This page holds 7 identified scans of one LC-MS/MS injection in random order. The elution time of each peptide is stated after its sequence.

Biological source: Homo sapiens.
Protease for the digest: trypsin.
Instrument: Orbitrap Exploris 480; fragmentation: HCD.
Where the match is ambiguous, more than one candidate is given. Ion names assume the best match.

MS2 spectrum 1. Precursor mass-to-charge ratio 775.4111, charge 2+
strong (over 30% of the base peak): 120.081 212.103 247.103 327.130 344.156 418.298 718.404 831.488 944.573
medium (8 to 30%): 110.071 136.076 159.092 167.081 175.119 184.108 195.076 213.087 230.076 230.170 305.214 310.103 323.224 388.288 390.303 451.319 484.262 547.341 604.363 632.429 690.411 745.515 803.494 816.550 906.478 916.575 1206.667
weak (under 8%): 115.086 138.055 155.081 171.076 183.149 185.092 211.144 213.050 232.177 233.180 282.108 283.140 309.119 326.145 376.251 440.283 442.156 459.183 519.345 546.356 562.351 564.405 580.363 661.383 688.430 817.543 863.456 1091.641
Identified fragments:
mz,ion
718.404,b4
344.156,y3
831.488,b5
212.103,int(PN)
418.298,b1
327.130,y3-NH3
944.573,b6
120.081,Imm-F
247.103,y2
305.214,cleaved tag
1206.667,b8
803.494,a5
547.341,b2
390.303,a1
213.087,int(DP)
230.076,y2-NH3
184.108,int(PN-CO)
604.363,b3
690.411,a4
916.575,a6
185.092,int(DP-CO)
1091.641,b7
519.345,a2
459.183,y4
442.156,y4-NH3
326.145,y3-H2O
Ranked matches:
  (tmtpro)-IEGNLIFDPNN: almost certain, 99%
RT (min): 98.7

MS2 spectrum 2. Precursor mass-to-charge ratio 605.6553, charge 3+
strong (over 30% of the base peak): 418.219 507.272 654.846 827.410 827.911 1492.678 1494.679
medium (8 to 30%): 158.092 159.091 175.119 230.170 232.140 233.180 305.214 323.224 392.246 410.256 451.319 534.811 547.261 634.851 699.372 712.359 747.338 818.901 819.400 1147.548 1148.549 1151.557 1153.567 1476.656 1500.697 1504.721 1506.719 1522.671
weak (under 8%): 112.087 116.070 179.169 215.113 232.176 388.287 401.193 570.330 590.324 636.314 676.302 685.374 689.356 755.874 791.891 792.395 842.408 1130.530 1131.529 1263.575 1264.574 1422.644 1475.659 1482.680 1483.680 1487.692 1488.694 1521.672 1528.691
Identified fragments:
mz,ion
507.272,b2
654.846,y8++
418.219,y3
175.119,y1
547.261,y4
699.372,b7++
159.091,Imm-W
712.359,y9++
305.214,cleaved tag
158.092,y1-NH3
392.246,b1
747.338,y6
534.811,b4++
232.140,y2
634.851,b6++
636.314,b3
590.324,y7++
112.087,Imm-R-NH3
215.113,y2-NH3
401.193,y3-NH3
570.330,b5++
676.302,y5
Ranked matches:
  (tmtpro)-SN(deam)EK(tmtpro)AEEWGR: almost certain, 99%
RT (min): 42.3

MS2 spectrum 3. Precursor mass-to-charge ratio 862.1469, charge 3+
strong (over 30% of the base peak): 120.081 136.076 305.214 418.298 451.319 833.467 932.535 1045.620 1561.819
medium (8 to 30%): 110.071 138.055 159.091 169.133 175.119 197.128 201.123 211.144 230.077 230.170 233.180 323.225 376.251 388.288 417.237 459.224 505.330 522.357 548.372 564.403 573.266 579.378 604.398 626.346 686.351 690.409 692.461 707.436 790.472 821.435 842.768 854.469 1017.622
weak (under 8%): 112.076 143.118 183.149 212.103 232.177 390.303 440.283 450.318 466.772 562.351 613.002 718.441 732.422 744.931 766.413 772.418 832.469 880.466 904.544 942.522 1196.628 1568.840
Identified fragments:
mz,ion
451.319,y1
833.467,b5
932.535,b6
120.081,Imm-F
1045.620,b7
305.214,cleaved tag
418.298,b1
169.133,int(PV-CO)
707.436,y3
197.128,int(PV)
579.378,y2
790.472,y4-CH4SO
854.469,y4
505.330,b2
604.398,b3
690.409,y3-NH3
230.077,int(NN(deam))
459.224,int(PVFD)
1017.622,a7
211.144,int(LP)
573.266,int(PVFDN)
686.351,int(PVFDNL)
904.544,a6
562.351,y2-NH3
183.149,int(LP-CO)
390.303,a1
718.441,b4
1196.628,y7
Ranked matches:
  (tmtpro)-ISVNN(deam)VLPVFDNLM(ox)QQK(tmtpro): almost certain, 98%
RT (min): 103.8

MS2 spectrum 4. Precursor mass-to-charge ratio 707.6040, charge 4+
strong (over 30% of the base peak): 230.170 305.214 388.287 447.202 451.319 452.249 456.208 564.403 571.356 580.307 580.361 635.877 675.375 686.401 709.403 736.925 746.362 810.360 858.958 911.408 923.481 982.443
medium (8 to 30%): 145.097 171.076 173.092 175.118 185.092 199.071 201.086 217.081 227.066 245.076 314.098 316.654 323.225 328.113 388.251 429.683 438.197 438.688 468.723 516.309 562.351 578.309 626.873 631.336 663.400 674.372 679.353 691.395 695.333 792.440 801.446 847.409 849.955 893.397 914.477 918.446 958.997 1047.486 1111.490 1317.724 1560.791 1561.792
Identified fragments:
mz,ion
452.249,b1
736.925,y7++
858.958,y9++
451.319,y1
686.401,y6++
810.360,b4
571.356,y4++
580.307,b2
923.481,y10++
709.403,y3
635.877,y5++
305.214,cleaved tag
580.361,y2
911.408,b5
746.362,b4-CH4SO
982.443,b6
217.081,int(DT)
914.477,y10-H2O++
1111.490,b7
893.397,b5-H2O
801.446,y8++
562.351,y2-H2O
173.092,int(TA)
695.333,b3
245.076,int(EN(deam))
691.395,y3-H2O
201.086,int(AE)
918.446,b6-CH4SO
199.071,int(DT-H2O)
958.997,y11++
145.097,int(TA-CO)
227.066,int(EN(deam)-H2O)
792.440,y8-H2O++
663.400,int(TEK(tmtpro))
1047.486,b7-CH4SO
849.955,y9-H2O++
516.309,b2-CH4SO
626.873,y5-H2O++
631.336,b3-CH4SO
847.409,b5-CH4SO
Ranked matches:
  (tmtpro)-M(ox)QN(deam)DTAEN(deam)ETTEK(tmtpro)EEK(tmtpro): highly likely, 95%
RT (min): 40.6

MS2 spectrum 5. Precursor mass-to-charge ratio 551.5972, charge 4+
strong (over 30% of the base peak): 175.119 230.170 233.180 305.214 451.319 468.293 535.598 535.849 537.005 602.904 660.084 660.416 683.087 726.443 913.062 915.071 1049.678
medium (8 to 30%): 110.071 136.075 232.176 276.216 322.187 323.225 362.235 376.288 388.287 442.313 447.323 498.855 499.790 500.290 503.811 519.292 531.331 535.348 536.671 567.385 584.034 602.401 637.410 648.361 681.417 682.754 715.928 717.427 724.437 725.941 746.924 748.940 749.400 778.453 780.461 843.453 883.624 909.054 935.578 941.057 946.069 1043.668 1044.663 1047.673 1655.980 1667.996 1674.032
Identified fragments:
mz,ion
535.598,precursor-CH4SO++++
602.904,y5++
660.416,y6++
305.214,cleaved tag
451.319,y1
535.849,precursor-CH4SO++++ iso1
500.290,b3++
110.071,Imm-H
567.385,y4++
883.624,y2
935.578,b3-CH4SO
498.855,y3++
442.313,y2++
Ranked matches:
  (tmtpro)-M(ox)K(tmtpro)N(deam)AHLK(tmtpro)K(tmtpro): almost certain, 99%
RT (min): 35.6

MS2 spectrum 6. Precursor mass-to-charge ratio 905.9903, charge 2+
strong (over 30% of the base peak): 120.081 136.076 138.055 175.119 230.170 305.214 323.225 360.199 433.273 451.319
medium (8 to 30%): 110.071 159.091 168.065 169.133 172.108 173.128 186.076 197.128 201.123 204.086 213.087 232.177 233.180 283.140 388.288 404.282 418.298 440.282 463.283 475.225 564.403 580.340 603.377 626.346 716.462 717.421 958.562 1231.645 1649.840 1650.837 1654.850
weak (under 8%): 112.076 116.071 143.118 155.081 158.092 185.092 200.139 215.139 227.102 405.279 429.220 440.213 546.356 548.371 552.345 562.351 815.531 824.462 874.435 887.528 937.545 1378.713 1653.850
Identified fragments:
mz,ion
360.199,y3
120.081,Imm-F
305.214,cleaved tag
433.273,b1
175.119,y1
580.340,b2
1231.645,y11
475.225,y4
552.345,a2
158.092,y1-NH3
405.279,a1
1378.713,y12
824.462,b4
874.435,y8
937.545,b5
Ranked matches:
  (tmtpro)-QFPFLASIQN(deam)QGR: almost certain, 98%
RT (min): 94.1

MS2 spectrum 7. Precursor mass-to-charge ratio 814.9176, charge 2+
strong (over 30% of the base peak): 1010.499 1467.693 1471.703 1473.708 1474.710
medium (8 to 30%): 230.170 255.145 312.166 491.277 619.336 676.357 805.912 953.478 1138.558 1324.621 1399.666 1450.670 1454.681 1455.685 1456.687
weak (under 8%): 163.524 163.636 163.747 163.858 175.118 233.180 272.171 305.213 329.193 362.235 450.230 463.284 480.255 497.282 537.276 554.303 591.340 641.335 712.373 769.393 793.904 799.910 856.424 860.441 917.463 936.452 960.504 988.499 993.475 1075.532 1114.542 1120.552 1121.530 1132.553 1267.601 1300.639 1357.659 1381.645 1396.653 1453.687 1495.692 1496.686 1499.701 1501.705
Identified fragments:
mz,ion
1010.499,y12
1138.558,y13
953.478,y11
491.277,b2
619.336,b3
805.912,precursor-H2O++
676.357,b4
255.145,y2-NH3
312.166,y3-NH3
1132.553,b10
554.303,y6
988.499,b8
1267.601,y14
362.235,b1
1121.530,y13-NH3
769.393,y9
175.118,y1
497.282,y5
1075.532,b9
463.284,a2
641.335,y7
1300.639,b12
537.276,y6-NH3
591.340,a3
860.441,b6
712.373,y8
329.193,y3
305.213,cleaved tag
480.255,y5-NH3
993.475,y12-NH3
917.463,b7
856.424,y10
272.171,y2
1120.552,y13-H2O
960.504,a8
1357.659,b13
936.452,y11-NH3
1114.542,b10-H2O
Ranked matches:
  (tmtpro)-GEQGPSGASGPAGPR: almost certain, 99%
RT (min): 26.8